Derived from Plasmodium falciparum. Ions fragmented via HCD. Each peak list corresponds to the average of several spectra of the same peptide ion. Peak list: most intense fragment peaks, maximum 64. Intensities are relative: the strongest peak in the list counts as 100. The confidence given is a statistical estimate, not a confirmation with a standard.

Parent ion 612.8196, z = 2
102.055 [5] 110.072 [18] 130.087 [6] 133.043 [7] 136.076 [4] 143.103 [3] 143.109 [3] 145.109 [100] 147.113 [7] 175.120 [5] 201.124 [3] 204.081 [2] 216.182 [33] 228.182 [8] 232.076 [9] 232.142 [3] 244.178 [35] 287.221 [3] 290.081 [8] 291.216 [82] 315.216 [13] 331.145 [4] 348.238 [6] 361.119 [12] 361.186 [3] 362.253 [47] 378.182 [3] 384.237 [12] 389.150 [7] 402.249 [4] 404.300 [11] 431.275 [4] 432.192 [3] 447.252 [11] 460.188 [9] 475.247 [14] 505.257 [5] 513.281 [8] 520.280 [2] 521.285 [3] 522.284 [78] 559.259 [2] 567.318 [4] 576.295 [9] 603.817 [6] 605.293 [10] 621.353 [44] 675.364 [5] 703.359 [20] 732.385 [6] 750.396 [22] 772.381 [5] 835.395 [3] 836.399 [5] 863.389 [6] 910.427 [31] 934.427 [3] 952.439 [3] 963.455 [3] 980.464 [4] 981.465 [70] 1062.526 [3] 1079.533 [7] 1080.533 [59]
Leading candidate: (itraq4)-VAC(cam)EVC(cam)AK(itraq4)
Confidence: very high, 99%
Molecular formula: C45[13C]6H89N13[15N]2O15S2; Calculated mass: 1223.6246 Da; Bond coverage: 7 of 7
Peak annotations: 102.055 imm(E), 133.043 imm(C(cam)), 145.109 tag ion, 204.081 internal AC(cam)-CO, 216.182 a1, 232.076 internal AC(cam), 244.178 b1, 287.221 a2, 290.081 internal C(cam)E, 291.216 y1, 315.216 b2, 331.145 internal VC(cam)A, 361.119 internal AC(cam)E, 362.253 y2, 389.150 internal C(cam)EV, 447.252 a3, 460.188 internal AC(cam)EV, 475.247 b3, 505.257 y3-NH3, 522.284 y3, 603.817 p-H2O++, 621.353 y4, 675.364 a5, 703.359 b5, 732.385 y5-H2O, 750.396 y5, 835.395 a6, 863.389 b6, 910.427 y6, 934.427 b7, 963.455 y7-H2O, 981.465 y7